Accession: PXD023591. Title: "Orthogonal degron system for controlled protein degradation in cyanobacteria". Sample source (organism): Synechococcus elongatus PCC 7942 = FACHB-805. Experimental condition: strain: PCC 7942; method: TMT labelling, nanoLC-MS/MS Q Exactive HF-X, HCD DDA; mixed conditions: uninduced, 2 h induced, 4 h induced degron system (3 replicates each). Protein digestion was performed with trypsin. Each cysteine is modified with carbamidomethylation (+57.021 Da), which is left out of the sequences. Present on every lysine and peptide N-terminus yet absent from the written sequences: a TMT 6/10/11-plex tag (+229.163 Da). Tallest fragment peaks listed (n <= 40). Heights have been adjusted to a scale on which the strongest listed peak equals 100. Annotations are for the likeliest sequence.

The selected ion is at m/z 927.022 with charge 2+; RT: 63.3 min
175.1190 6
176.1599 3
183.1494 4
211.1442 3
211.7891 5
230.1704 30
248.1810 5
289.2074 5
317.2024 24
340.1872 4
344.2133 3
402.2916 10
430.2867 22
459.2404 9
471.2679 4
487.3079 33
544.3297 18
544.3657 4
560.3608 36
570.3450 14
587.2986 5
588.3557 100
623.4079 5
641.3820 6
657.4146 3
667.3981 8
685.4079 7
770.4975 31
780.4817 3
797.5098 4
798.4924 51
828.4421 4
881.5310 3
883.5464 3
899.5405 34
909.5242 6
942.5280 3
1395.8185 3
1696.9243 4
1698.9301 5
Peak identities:
175.1190,y1
471.2679,y5
344.2133,b1
459.2404,b2
587.2986,b3
828.4421,b5
230.1704,tag ion
Proposed sequence: NDQIQLIINTPAGAR
Conf.: fairly high
Alternative assignments: n/a
PTMs: only the fixed ones
Formula: C77[13C]4H138N23[15N]O25
Theoretical neutral mass: 1852.0370 Da
Cleavages seen: 6 of 14
Taxon: Synechococcus elongatus
Neutral mass: 1852.029 Da